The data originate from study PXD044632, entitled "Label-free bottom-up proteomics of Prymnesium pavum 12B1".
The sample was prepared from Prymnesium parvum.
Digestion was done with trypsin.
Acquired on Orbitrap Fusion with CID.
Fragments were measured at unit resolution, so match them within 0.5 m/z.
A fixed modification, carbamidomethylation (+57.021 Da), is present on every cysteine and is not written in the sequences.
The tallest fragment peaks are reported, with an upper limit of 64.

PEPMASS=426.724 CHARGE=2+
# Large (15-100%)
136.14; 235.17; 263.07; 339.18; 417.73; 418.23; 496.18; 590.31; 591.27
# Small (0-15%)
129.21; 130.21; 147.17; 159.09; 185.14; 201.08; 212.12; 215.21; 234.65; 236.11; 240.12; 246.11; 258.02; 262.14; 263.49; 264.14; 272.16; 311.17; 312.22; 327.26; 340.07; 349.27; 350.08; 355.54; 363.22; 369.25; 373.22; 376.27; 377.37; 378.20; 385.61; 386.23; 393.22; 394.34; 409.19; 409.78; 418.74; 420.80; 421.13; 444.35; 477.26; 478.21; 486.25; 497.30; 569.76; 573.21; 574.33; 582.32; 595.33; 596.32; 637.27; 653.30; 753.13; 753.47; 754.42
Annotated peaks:
ion	m/z
y1 +K	147.17
y2 +D	262.14
y3 +T	363.22
y4 +N	477.26
y5 +L	590.31
y6 +Y	753.47
b2 +VY	263.07
b3 +L	376.27
y1-H2O	129.21
b5-NH3	574.33
a2	235.17
precursor-H2O 2+	417.73
imm. Y	136.14
b3 iso1	377.37
y4 iso1	478.21
y6 iso1	754.42
Best hit: VYLNTDK 99%
Chemical formula: C38H61N9O13; Matched intensity: 52%; Backbone bonds with an ion: 6 of 6